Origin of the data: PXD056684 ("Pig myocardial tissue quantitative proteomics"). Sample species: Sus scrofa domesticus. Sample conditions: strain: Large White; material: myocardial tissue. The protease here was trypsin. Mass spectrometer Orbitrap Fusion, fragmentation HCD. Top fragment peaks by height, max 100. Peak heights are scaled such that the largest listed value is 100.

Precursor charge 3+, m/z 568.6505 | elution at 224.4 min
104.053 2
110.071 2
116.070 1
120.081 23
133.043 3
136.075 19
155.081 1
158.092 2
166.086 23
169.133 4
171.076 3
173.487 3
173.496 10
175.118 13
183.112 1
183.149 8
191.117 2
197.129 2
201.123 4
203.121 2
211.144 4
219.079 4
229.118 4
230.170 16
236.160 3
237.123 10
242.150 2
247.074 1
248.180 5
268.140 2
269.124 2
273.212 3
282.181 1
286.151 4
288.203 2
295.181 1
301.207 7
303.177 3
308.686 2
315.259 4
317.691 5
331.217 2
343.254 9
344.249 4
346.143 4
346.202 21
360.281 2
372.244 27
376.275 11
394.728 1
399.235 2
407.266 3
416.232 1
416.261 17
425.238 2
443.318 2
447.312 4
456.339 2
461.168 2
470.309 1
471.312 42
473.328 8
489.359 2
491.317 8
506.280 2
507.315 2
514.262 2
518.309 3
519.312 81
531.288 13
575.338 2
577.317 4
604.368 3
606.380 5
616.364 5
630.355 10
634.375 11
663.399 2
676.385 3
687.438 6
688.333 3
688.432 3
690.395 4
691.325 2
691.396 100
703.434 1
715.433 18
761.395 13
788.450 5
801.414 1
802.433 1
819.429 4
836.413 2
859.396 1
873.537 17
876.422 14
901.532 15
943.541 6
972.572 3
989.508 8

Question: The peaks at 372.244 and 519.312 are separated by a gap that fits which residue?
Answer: The two peaks differ by 147.068; this matches phenylalanine (F), residue mass 147.068.

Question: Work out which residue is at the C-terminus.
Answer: Arginine, symbol R.

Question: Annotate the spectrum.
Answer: y1+ 175.118, y2+ 303.177, y3+ 416.261, y4+ 531.288, y5+ 630.355, y6+ 761.395, y7+ 876.422, y8+ 989.508, b1+ 301.207, b2+ 372.244, b3+ 519.312, b4+ 616.364, b5+ 715.433, b7+ 943.541, y1-NH3+ 158.092, y2-NH3+ 286.151, y3-NH3+ 399.235, y4-NH3+ 514.262, y7-NH3+ 859.396, a1+ 273.212, a2+ 344.249, a3+ 491.317, a5+ 687.438, int DMV 346.143, int PVLD 425.238, int DMVD 461.168, immonium M 104.053, immonium F 120.081, cleaved tag 230.170

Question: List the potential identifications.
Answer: [+229.1629]-AAFPVLDMVDLQR
Chance of being right: 99%

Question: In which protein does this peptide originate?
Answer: Haloacid dehalogenase-like hydrolase domain-containing 5 (HDHD5, A0A8D1LKV1), residues 161 to 173 (not unique: other genes encoding it, 1).